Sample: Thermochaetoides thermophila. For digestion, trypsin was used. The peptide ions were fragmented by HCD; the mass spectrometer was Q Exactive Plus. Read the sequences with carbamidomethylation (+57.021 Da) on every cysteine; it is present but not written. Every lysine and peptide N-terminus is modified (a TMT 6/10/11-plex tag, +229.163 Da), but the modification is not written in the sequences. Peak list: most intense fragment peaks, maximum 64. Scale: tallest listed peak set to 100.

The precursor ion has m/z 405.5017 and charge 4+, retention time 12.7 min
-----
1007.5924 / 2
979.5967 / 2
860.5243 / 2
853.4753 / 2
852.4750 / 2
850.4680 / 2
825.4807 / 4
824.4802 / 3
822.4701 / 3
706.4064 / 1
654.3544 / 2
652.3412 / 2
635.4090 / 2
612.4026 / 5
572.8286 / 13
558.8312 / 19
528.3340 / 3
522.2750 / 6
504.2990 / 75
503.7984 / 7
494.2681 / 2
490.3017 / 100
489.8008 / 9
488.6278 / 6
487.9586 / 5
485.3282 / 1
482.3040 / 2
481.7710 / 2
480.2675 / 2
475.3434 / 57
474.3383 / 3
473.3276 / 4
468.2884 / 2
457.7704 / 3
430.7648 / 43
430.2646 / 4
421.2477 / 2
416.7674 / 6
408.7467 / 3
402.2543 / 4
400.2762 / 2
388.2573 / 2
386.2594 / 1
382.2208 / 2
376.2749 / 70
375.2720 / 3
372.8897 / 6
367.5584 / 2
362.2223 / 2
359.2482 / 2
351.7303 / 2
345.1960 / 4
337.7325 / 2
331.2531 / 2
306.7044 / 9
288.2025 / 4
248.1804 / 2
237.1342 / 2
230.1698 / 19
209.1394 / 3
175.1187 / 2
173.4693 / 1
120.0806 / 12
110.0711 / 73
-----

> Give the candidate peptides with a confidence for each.
DKTGFHVK
Posterior probability: 99%

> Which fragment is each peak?
504.2990 = b5^2+; 110.0711 = imm H; 376.2749 = y1; 475.3434 = y2; 430.7648 = b4^2+; 230.1698 = whole tag; 572.8286 = b6^2+; 120.0806 = imm F; 306.7044 = y3^2+; 612.4026 = y3; 402.2543 = b3^2+; 345.1960 = b1; 209.1394 = internal HV-CO; 408.7467 = y5^2+; 382.2208 = b6^3+; 351.7303 = b2^2+; 237.1342 = internal HV; 1007.5924 = b5; 860.5243 = b4; 979.5967 = a5; 359.2482 = y1-NH3

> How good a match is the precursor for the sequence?
A theoretical m/z of 405.5026 puts the error at -2.1 ppm.

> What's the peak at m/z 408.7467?
The ion observed at m/z 408.7467 is y5^2+. It represents the last 5 residues (GFHVK), charge 2+.

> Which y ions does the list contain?
y1, y2, y3 and y5.